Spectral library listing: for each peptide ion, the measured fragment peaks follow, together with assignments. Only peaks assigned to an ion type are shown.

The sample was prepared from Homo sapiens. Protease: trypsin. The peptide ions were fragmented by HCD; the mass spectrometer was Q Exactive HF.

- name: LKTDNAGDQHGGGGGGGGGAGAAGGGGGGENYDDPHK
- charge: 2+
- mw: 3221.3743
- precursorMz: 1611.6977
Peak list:
MZ = 235.119; i = 27.9; assignment = internal-PH
MZ = 266.161; i = 4.5; assignment = y2-H2O
MZ = 284.172; i = 12.2; assignment = y2
MZ = 363.215; i = 15.4; assignment = y3-H2O
MZ = 381.225; i = 100.0; assignment = y3
MZ = 496.253; i = 14.7; assignment = y4
MZ = 774.342; i = 3.4; assignment = y6
MZ = 815.389; i = 29.6; assignment = b8
MZ = 888.386; i = 6.2; assignment = y7
MZ = 943.448; i = 4.4; assignment = b9
MZ = 1080.506; i = 16.7; assignment = b10
MZ = 1137.527; i = 6.4; assignment = b11
MZ = 1194.556; i = 5.4; assignment = b12
MZ = 1251.563; i = 4.8; assignment = b13
MZ = 1302.543; i = 5.3; assignment = y13
MZ = 1308.592; i = 3.7; assignment = b14
MZ = 1359.559; i = 9.6; assignment = y14
MZ = 1365.616; i = 3.9; assignment = b15
MZ = 1374.556; i = 5.3; assignment = y33-NH3++
MZ = 1383.073; i = 14.3; assignment = y33++
MZ = 1412.588; i = 5.4; assignment = y15-H2O
MZ = 1421.588; i = 31.7; assignment = b34++
MZ = 1430.586; i = 7.6; assignment = y15
MZ = 1479.658; i = 4.5; assignment = b17
MZ = 1491.106; i = 4.5; assignment = y35++
MZ = 1536.685; i = 3.3; assignment = b18
MZ = 1538.650; i = 10.3; assignment = b36++
MZ = 1558.656; i = 8.0; assignment = y17
MZ = 1593.702; i = 6.1; assignment = b19
MZ = 1602.692; i = 22.6; assignment = precursor-H2O++
MZ = 1603.192; i = 53.8; assignment = precursor-NH3++
MZ = 1664.729; i = 7.2; assignment = b20
MZ = 1792.794; i = 8.1; assignment = b22
MZ = 1863.844; i = 10.9; assignment = b23
MZ = 1920.857; i = 4.6; assignment = b24
MZ = 1977.883; i = 4.0; assignment = b25
MZ = 2028.822; i = 6.5; assignment = y25
MZ = 2085.855; i = 4.0; assignment = y26
MZ = 2142.898; i = 13.4; assignment = y27
MZ = 2335.021; i = 4.8; assignment = b30
MZ = 2390.997; i = 9.3; assignment = y29-NH3
MZ = 2408.007; i = 7.7; assignment = y29
MZ = 2727.151; i = 15.2; assignment = b33
MZ = 2824.160; i = 5.2; assignment = b34-H2O
MZ = 2825.186; i = 12.6; assignment = b34-H2O M+1
MZ = 2842.174; i = 53.4; assignment = b34
$$$$
Posterior probability: 0.95

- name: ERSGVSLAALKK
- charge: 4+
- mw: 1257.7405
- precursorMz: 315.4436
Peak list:
MZ = 102.055; i = 6.7; assignment = a1
MZ = 129.102; i = 100.0; assignment = y1-H2O
MZ = 130.086; i = 20.1; assignment = y1-NH3
MZ = 147.113; i = 51.5; assignment = y1
MZ = 244.166; i = 6.8; assignment = y7+++
MZ = 265.687; i = 10.9; assignment = y5++
MZ = 272.162; i = 5.3; assignment = internal-SLA
MZ = 275.209; i = 13.2; assignment = y2
MZ = 296.196; i = 7.7; assignment = y9+++
MZ = 355.171; i = 8.0; assignment = b3-H2O
MZ = 365.745; i = 16.7; assignment = y7++
MZ = 388.293; i = 8.9; assignment = y3
MZ = 412.194; i = 58.7; assignment = b4-H2O
MZ = 430.204; i = 50.8; assignment = b4
MZ = 442.304; i = 17.9; assignment = y4-NH3
MZ = 459.331; i = 22.1; assignment = y4
MZ = 513.344; i = 11.5; assignment = y5-NH3
MZ = 530.367; i = 69.8; assignment = y5
$$$$
Posterior probability: 0.99

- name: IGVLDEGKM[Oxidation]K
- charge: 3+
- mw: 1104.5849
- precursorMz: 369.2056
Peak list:
MZ = 84.045; i = 11.0; assignment = E-H2O immonium
MZ = 84.081; i = 21.0; assignment = K-NH3 immonium
MZ = 86.097; i = 100.0; assignment = L/I immonium
MZ = 129.102; i = 49.7; assignment = y1-H2O
MZ = 130.087; i = 9.8; assignment = y1-NH3
MZ = 147.113; i = 16.7; assignment = y1
MZ = 171.112; i = 2.6; assignment = b2
MZ = 240.135; i = 7.0; assignment = y4++
MZ = 276.136; i = 8.1; assignment = y2-H2O
MZ = 418.713; i = 11.1; assignment = y7++
MZ = 479.261; i = 4.3; assignment = y4
MZ = 496.759; i = 8.3; assignment = y9++
MZ = 590.297; i = 2.6; assignment = y5-H2O
MZ = 591.283; i = 4.1; assignment = y5-NH3
MZ = 608.303; i = 4.9; assignment = y5
MZ = 659.333; i = 5.6; assignment = y6-CH4SO
MZ = 723.335; i = 9.4; assignment = y6
MZ = 772.414; i = 5.8; assignment = y7-CH4SO
MZ = 836.415; i = 8.2; assignment = y7
$$$$
Posterior probability: 0.99

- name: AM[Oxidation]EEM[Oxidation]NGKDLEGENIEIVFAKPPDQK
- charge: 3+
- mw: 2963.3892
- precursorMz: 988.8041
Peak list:
MZ = 219.080; i = 5.8; assignment = b2
MZ = 243.133; i = 5.6; assignment = internal-LE
MZ = 257.162; i = 4.9; assignment = y2-H2O
MZ = 258.144; i = 8.2; assignment = y2-NH3
MZ = 275.171; i = 8.6; assignment = y2
MZ = 301.114; i = 5.7; assignment = internal-GEN
MZ = 310.142; i = 3.6; assignment = internal-PPD
MZ = 348.122; i = 4.3; assignment = b3
MZ = 357.178; i = 4.8; assignment = internal-ENI
MZ = 477.166; i = 4.4; assignment = b4
MZ = 487.252; i = 4.9; assignment = y4
MZ = 515.291; i = 3.9; assignment = y9++
MZ = 566.295; i = 9.0; assignment = y5-H2O
MZ = 567.283; i = 5.0; assignment = y5-NH3
MZ = 584.304; i = 100.0; assignment = y5
MZ = 712.400; i = 21.3; assignment = y6
MZ = 733.788; i = 5.4; assignment = b13++
MZ = 781.813; i = 4.6; assignment = b14-H2O++
MZ = 782.307; i = 7.1; assignment = b14-NH3++
MZ = 783.437; i = 19.0; assignment = y7
MZ = 790.813; i = 15.9; assignment = b14++
MZ = 838.845; i = 4.7; assignment = b15-NH3++
MZ = 847.354; i = 14.2; assignment = b15++
MZ = 902.878; i = 4.2; assignment = b16-H2O++
MZ = 903.359; i = 7.7; assignment = b16-NH3++
MZ = 911.877; i = 14.2; assignment = b16++
MZ = 930.505; i = 46.2; assignment = y8
MZ = 967.473; i = 5.7; assignment = precursor-CH4SO+++
MZ = 1029.573; i = 44.5; assignment = y9
MZ = 1038.379; i = 5.1; assignment = b9
MZ = 1142.658; i = 26.2; assignment = y10
MZ = 1151.464; i = 8.0; assignment = b10
MZ = 1216.519; i = 5.1; assignment = b11-CH4SO
MZ = 1253.682; i = 3.8; assignment = y11-H2O
MZ = 1271.702; i = 27.2; assignment = y11
MZ = 1280.516; i = 12.0; assignment = b11
MZ = 1466.580; i = 8.5; assignment = b13
$$$$
Posterior probability: 0.99